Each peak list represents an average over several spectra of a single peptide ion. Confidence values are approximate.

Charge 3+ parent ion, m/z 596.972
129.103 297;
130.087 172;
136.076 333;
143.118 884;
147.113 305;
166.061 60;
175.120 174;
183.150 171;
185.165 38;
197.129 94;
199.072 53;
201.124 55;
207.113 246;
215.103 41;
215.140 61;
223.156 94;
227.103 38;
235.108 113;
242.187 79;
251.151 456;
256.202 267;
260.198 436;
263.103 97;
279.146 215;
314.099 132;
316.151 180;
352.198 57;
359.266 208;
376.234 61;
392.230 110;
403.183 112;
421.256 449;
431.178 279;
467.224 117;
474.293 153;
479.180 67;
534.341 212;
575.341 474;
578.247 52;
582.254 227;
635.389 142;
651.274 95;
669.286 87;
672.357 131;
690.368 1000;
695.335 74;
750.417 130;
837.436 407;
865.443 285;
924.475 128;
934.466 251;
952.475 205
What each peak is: 129.103 -> y1-H2O; 130.087 -> y1-NH3; 143.118 -> a1; 147.113 -> y1; 197.129 -> internal LT-H2O; 207.113 -> internal SF-CO; 215.103 -> internal DV; 215.140 -> internal LT; 223.156 -> internal IH-CO; 235.108 -> internal SF; 242.187 -> y2-H2O; 251.151 -> internal IH; 256.202 -> a2; 260.198 -> y2; 263.103 -> internal FD; 316.151 -> internal TDV; 352.198 -> internal HLT; 359.266 -> y3; 421.256 -> b3; 431.178 -> internal DTDV; 467.224 -> internal HLTD; 474.293 -> y4; 479.180 -> internal FDTD; 534.341 -> b4; 575.341 -> y5; 635.389 -> b5; 672.357 -> y6-H2O; 690.368 -> y6; 750.417 -> b6; 837.436 -> y7; 865.443 -> b7; 924.475 -> y8; 934.466 -> b8-H2O; 952.475 -> b8
Top candidate: [Carbamidomethyl]-IIHLTDDSFDTDVLK
Estimated probability: 0.65
Other contenders: IIH[Carbamidomethyl]LTDDSFDTDVLK (confidence 0.35)

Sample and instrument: Sample species: Escherichia coli. Precursor fragmentation: HCD.